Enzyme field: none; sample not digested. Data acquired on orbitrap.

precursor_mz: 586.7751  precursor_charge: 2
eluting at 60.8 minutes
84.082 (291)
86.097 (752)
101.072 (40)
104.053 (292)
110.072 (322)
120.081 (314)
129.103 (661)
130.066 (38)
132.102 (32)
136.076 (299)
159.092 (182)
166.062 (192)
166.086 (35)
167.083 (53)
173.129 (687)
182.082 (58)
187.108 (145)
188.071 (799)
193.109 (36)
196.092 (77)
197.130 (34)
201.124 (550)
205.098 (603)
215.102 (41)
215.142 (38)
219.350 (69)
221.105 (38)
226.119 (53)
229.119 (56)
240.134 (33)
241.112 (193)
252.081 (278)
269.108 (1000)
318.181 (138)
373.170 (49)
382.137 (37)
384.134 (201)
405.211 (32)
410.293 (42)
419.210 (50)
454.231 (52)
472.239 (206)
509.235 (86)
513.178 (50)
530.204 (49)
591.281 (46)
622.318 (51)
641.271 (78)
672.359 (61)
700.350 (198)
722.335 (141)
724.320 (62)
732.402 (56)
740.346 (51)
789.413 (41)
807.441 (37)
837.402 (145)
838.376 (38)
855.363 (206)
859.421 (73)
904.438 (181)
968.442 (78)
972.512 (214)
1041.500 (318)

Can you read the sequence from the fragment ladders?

Since the precursor at m/z 586.7751 has charge 2+, its neutral mass is 1171.536 Da.

y series, read from the C-terminus, beginning at water plus a proton (19.018):
y1 205.098: +186.080 = W
y2 318.181: +113.083 = L/I
y(n) 789.413: +471.232 = an unread stretch
y(n) 904.438: +115.025 = D
y(n) 1041.500: +137.062 = H
From the last y ion up to MH+: 131.04 = M

Reading the b ions from the N-terminus, with a proton (1.007) as the start:
b2 269.108: +268.101 = a gap that could be H + M
b3 384.134: +115.026 = D
b4 513.178: +129.044 = E
b5 641.271: +128.093 = K
b6 740.346: +99.075 = V
b7 855.363: +115.017 = D
b8 968.442: +113.079 = L/I
Delta (MH+ - H2O - last b): 186.09 = W

The match is MHDEKVDLW (calculated mass 1171.533 Da). These steps cannot tell L from I.

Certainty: 0.99
Peak identities: 84.082 = imm(K-NH3) | 86.097 = imm(L/I) | 104.053 = imm(M) | 110.072 = imm(H) | 159.092 = imm(W) | 187.108 = VD-CO internal | 201.124 = DL-CO internal | 205.098 = y1 | 215.102 = VD internal | 229.119 = DL internal | 241.112 = a2 | 269.108 = b2 | 318.181 = y2 | 373.170 = DEK internal | 382.137 = HDE internal | 384.134 = b3 | 472.239 = DEKV internal | 513.178 = b4 | 641.271 = b5 | 722.335 = b6-H2O | 740.346 = b6 | 789.413 = y6 | 855.363 = b7 | 904.438 = y7 | 968.442 = b8 | 1041.500 = y8